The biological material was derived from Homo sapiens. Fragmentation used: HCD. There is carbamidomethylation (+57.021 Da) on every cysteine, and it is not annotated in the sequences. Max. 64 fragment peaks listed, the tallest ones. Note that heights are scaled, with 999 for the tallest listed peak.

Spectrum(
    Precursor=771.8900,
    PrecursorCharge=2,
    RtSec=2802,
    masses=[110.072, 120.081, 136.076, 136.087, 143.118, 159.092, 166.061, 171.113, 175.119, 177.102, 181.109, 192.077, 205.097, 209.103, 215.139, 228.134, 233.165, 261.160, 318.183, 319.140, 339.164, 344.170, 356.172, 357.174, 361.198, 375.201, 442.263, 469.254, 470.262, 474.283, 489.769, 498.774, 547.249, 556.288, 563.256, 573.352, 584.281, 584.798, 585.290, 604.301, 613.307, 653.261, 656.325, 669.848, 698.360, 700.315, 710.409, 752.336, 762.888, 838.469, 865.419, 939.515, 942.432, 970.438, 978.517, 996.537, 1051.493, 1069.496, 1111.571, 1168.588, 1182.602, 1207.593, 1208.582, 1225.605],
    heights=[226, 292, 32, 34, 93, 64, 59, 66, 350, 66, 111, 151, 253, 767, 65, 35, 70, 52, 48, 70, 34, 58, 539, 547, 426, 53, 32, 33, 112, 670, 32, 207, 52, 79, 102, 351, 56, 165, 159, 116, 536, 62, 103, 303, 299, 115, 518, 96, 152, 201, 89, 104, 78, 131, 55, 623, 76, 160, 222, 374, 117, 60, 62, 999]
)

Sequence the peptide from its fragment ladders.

Converting the precursor at m/z 771.8900 (2+) to neutral mass gives 1541.765 Da.

From a start of water plus a proton (19.018), the y ions read from the C-terminal end:
y1 175.119: +156.101 = R
y2 361.198: +186.079 = W
y3 474.283: +113.085 = L/I
y4 573.352: +99.069 = V
y5 710.409: +137.057 = H
y6 838.469: +128.060 = Q
y7 939.515: +101.046 = T
y8 996.537: +57.022 = G
y9 1111.571: +115.034 = D
y10 1168.588: +57.017 = G
y11 1225.605: +57.017 = G
Last y -> MH+ (whole peptide): 317.17 = residues not identified by this step

The b-ion series, read from the N-terminus, with a start of 1.007 (one proton):
b2 205.097: +204.090 = a gap consistent with F + G
b3 318.183: +113.086 = L/I
b4 375.201: +57.018 = G
b6 547.249: +172.048 = a gap consistent with D + G
b? 970.438: +423.189 = residues not identified by this step
b? 1069.496: +99.058 = V
Interval from the last b ion to the full peptide (MH+ less H2O): 455.27 = residues not identified by this step

What the steps support is [204.090]LGGDGTQHVLWR; they leave the rest open. I and L are not distinguished.

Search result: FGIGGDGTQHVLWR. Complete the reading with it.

204.090 = FG (calculated 204.090)
Its calculated mass is 1541.774 Da, and the precursor gives 1541.765.

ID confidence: highly likely
Fragment annotation: y11 1225.61, y3 474.28, y8 996.54, y11(2+) 613.31, y5 710.41, y2 361.20, y10 1168.59, y4 573.35, y1 175.12, y12(2+) 669.85, y13(2+) 698.36, Imm-F 120.08, b2 205.10, Imm-H 110.07, y9 1111.57, y8(2+) 498.77, y6 838.47, y10(2+) 584.80, b11 1069.50, precursor-H2O(2+) 762.89, b10 970.44, b12 1182.60, y11-H2O(2+) 604.30, y7(2+) 470.26, y7 939.52, int. GI-CO 143.12, y9(2+) 556.29, b11-H2O 1051.49, int. GI 171.11, a2 177.10, Imm-W 159.09, y11-NH3 1208.58, y11-H2O 1207.59, y2-NH3 344.17, y8-H2O 978.52, b4 375.20, b6 547.25, b3 318.18, int. GIG 228.13, y8-H2O(2+) 489.77